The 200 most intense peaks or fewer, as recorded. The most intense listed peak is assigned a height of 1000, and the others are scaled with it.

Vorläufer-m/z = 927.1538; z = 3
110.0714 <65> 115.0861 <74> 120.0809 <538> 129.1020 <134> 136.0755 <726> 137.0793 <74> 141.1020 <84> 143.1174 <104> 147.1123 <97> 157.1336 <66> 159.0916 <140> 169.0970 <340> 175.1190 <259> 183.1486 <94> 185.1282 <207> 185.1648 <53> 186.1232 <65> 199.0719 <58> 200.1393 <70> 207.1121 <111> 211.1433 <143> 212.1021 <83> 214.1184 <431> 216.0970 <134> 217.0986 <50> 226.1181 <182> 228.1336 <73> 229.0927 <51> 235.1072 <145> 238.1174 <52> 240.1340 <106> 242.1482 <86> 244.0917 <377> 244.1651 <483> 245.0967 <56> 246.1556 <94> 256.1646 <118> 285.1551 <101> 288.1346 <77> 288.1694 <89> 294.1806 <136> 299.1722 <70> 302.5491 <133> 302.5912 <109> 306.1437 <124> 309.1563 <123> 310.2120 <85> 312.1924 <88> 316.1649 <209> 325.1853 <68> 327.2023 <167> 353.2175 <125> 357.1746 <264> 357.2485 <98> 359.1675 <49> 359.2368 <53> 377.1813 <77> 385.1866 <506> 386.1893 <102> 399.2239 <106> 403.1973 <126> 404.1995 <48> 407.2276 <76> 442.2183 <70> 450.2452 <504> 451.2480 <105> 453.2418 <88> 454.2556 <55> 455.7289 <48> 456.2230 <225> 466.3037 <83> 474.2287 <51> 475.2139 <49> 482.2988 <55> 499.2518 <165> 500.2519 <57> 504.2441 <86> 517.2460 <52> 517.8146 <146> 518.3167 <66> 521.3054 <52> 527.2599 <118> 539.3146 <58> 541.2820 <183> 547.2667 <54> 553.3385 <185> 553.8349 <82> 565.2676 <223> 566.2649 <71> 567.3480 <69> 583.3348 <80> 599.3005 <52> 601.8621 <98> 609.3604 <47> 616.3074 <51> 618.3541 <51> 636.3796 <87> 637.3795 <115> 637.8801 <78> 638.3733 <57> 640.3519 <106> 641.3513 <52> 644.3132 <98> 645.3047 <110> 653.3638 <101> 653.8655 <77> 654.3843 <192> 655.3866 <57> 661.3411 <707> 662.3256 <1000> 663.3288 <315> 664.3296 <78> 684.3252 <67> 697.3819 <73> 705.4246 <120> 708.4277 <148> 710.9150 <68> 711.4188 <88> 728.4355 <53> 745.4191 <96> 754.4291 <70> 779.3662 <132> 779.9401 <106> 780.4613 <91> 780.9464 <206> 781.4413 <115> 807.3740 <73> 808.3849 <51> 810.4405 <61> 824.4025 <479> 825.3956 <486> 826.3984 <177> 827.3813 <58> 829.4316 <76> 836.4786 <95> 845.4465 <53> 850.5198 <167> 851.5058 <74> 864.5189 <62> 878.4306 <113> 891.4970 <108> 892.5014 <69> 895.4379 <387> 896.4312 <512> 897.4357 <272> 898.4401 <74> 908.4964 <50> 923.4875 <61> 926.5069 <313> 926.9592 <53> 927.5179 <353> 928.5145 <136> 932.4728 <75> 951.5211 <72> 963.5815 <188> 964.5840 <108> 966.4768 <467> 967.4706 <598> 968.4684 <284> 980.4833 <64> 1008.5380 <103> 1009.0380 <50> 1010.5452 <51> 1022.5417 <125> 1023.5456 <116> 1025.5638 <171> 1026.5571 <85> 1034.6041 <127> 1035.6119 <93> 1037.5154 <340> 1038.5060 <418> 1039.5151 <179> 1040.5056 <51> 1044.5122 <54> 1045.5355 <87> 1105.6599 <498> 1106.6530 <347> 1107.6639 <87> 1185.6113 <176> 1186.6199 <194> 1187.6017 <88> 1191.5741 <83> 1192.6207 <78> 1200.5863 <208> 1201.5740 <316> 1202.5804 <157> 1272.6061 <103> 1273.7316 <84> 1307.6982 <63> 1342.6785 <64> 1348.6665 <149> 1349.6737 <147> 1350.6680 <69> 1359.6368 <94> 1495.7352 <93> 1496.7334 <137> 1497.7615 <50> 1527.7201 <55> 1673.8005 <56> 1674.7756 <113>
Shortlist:
* LAAPLTSPLVAAPAFSAYAAAYPN(+0.98)GFAR (high, 95%)
Mods: deamidation on N24
Formula: C131H195N31O36
Monoisotopic mass: 2778.4381 Da
Error: +0.5 ppm
Intensity explained: 40%
Cleavages seen: 23 of 27
Protein match: Uncharacterized protein (GEV33_006682, A0A8J6HK45)
Position in protein: 188-215
Protein's organism: Tenebrio molitor
Precursor neutral mass: 2778.440 Da
Fragment annotation:
120.0809	imm(F)
136.0755	imm(Y)
137.0793	imm(Y) isotope
157.1336	a2
175.1190	y1
185.1282	b2
214.1184	int(AAA)
240.1340	int(AAP)
242.1482	int(VAA)
246.1556	y2
256.1646	b3
288.1346	int(AFS-H2O)
294.1806	int(PLT-H2O)
306.1437	int(AFS)
310.2120	int(PLV)
312.1924	int(PLT)
316.1649	int(PAF)
353.2175	b4
377.1813	int(AFSA)
399.2239	int(PLTS)
403.1973	int(PAFS)
404.1995	int(PAFS) isotope
450.2452	y4
451.2480	y4 isotope
466.3037	b5
565.2676	y5
567.3480	b6
609.3604	int(PLTSPL)
636.3796	b7-H2O
645.3047	y6-NH3
654.3843	b7
655.3866	b7 isotope
662.3256	y6
663.3288	y6 isotope
664.3296	y6 2nd isotope
825.3956	y7
826.3984	y7 isotope
864.5189	b9
896.4312	y8
897.4357	y8 isotope
898.4401	y8 2nd isotope
963.5815	b10
964.5840	b10 isotope
967.4706	y9
968.4684	y9 isotope
1034.6041	b11
1035.6119	b11 isotope
1038.5060	y10
1039.5151	y10 isotope
1105.6599	b12
1201.5740	y11
1202.5804	y11 isotope
1272.6061	y12
1273.7316	b14
1359.6368	y13
1674.7756	y16

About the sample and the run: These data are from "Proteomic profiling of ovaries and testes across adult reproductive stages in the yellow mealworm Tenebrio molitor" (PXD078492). The sample is from Tenebrio molitor. Sample conditions: material: ovary; time: 1 days post-eclosion. Digest: trypsin. Spectra were acquired by HCD fragmentation; the instrument was Q Exactive HF.